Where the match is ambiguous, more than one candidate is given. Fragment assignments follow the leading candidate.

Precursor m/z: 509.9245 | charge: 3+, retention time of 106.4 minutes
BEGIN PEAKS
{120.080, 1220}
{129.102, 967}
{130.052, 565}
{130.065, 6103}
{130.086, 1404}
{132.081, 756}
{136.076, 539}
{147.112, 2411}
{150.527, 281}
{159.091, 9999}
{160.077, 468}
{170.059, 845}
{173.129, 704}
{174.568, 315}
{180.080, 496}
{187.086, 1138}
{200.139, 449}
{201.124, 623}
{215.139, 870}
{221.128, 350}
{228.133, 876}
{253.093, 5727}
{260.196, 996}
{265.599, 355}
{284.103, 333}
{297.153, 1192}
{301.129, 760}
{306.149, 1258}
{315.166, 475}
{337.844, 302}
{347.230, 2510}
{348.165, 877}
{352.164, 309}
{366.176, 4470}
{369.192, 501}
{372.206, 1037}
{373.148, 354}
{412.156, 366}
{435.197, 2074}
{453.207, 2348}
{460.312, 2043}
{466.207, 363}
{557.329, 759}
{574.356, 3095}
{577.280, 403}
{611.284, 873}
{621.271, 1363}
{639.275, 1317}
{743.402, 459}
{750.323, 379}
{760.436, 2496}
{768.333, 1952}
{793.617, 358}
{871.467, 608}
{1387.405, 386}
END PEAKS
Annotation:
147.112,y(1)
260.196,y(2)
347.230,y(3)
460.312,y(4)
574.356,y(5)
760.436,y(6)
253.093,b(2)
366.176,b(3)
453.207,b(4)
768.333,b(6)
129.102,y(1)-H2O
130.086,y(1)-NH3
557.329,y(5)-NH3
743.402,y(6)-NH3
372.206,y(6)-NH3(2+)
871.467,y(7)-H2O
348.165,b(3)-H2O
435.197,b(4)-H2O
621.271,b(5)-H2O
750.323,b(6)-H2O
173.129,internal-LS-CO
200.139,internal-NL-CO
201.124,internal-LS
228.133,internal-NL
297.153,internal-NLS-H2O
301.129,internal-WN
315.166,internal-NLS
159.091,immonium W
Candidates, best first:
1) DHLSWEWNLSIK | very high, 99%
Modifications: none
Chemical formula: C71H102N18O20
Calculated monoisotopic mass: 1526.7518 Da
Error: -0.1 ppm
Explained intensity: 71%
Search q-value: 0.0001
Protein's organism: Homo sapiens
Neutral mass: 1526.752 Da
Termini: one end was not made by the enzyme

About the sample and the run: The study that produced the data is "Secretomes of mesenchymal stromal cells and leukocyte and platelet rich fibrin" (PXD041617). Biological source: Homo sapiens. The study compares the secreted proteome of human bone marrow mesenchymal stromal cells with that of leukocyte- and platelet-rich fibrin, an established growth-factor therapy, in the context of wound healing and regeneration. Conditioned media from three donors per group were analysed by label-free quantitative proteomics, with an additional pooled sample per group. The sample: material: L-PRF conditioned medium; extract: conditioned medium, 3 kDa ultrafiltration. enzyme=trypsin. The measurements used LTQ Orbitrap Elite as the mass spectrometer and HCD for fragmentation.